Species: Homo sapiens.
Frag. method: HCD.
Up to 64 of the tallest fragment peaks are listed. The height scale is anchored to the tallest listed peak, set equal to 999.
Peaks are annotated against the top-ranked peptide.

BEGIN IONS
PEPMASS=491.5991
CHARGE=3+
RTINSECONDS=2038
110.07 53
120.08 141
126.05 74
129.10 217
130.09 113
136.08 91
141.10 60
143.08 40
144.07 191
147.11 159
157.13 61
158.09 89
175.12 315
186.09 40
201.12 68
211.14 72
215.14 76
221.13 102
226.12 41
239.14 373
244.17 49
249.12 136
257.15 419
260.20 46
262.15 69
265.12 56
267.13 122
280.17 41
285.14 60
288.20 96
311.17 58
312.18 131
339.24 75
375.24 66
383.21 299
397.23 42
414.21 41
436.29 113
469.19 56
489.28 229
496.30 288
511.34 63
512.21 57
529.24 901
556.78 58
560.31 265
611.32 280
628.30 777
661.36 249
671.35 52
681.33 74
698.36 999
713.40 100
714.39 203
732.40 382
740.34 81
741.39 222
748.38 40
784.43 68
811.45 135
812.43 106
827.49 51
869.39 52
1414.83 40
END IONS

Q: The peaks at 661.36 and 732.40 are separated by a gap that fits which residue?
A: For a gap of 71.04, the match is alanine (A), with residue mass 71.04.

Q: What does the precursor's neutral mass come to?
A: The expression (m/z − 1.00728) × 3 evaluates to 1471.775 Da.

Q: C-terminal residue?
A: R, that is, arginine.

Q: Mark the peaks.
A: {"175.12": "y1", "262.15": "y2", "375.24": "y3", "489.28": "y4", "560.31": "y5", "661.36": "y6", "732.40": "y7", "414.21": "b3", "529.24": "b4", "265.12": "b4(2+)", "628.30": "b5", "741.39": "b6", "812.43": "b7", "158.09": "y1-NH3", "714.39": "y7-H2O", "512.21": "b4-NH3", "713.40": "a6", "784.43": "a7", "186.09": "int(AN)", "201.12": "int(LS)"}

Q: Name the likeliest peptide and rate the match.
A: RQEDVIATANLSR (prob. 0.99)

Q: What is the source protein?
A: Talin-1 (TLN1, Q9Y490), residues 2197 to 2209 (not unique: other genes encoding it, 1).

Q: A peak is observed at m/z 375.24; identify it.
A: mz=375.24; ion=y3; description=the last 3 residues (LSR), charge 1+

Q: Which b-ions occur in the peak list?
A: b3, b4, b5, b6 and b7.